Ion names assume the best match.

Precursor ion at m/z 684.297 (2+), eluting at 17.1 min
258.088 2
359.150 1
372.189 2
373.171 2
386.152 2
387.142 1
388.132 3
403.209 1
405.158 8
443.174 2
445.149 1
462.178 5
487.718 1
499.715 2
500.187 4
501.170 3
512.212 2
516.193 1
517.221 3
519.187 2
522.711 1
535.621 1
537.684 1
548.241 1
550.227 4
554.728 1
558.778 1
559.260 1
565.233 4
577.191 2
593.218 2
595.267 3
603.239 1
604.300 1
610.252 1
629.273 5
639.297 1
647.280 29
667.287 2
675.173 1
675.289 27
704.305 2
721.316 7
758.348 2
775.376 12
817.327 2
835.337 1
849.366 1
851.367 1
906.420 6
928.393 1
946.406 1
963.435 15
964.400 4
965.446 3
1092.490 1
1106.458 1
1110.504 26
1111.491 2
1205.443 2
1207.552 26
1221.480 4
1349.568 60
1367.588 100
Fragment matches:
ion	m/z
precursor	1367.588
y5	647.280
precursor-H2O^2+	675.289
y9	1110.504
y10	1207.552
y8	963.435
y6	775.376
b3	405.158
b6	721.316
y7	906.420
b4	462.178
y5-H2O	629.273
y4	550.227
b10	1221.480
internal MKPC[Carbamidomethyl]	517.221
b5	593.218
y3-NH3	373.171
y3-H2O	372.189
b2	258.088
y6-NH3	758.348
y9-H2O	1092.490
y8-NH3	946.406
b9	1106.458
Top hit: C[Carbamidomethyl]PFGMKPC[Carbamidomethyl]QDK
Reliability: 99%
Mods: carbamidomethylation on C1 and carbamidomethylation on C8
Calculated mass: 1366.5832 Da
Matched intensity: 69%
Cleavages seen: 9 of 10
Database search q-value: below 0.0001
Measured neutral mass: 1366.579 Da
Stretches of unproven order: C8-Q9

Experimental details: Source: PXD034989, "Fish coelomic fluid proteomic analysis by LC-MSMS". The study characterises the proteome of rainbow trout coelomic fluid and looks for proteins that explain why salmonid eggs stay viable after ovulation. Coelomic fluid from three salmonid species was compared with ovarian fluid from non-salmonid fishes. Rainbow trout coelomic fluid was also fractionated by gel filtration and anion exchange, and the fractions that preserved egg viability were analysed. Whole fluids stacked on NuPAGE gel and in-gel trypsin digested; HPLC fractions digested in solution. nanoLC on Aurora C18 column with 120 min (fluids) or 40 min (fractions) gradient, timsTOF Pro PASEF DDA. Proteolysis: trypsin. For these measurements the instrument was timsTOF Pro.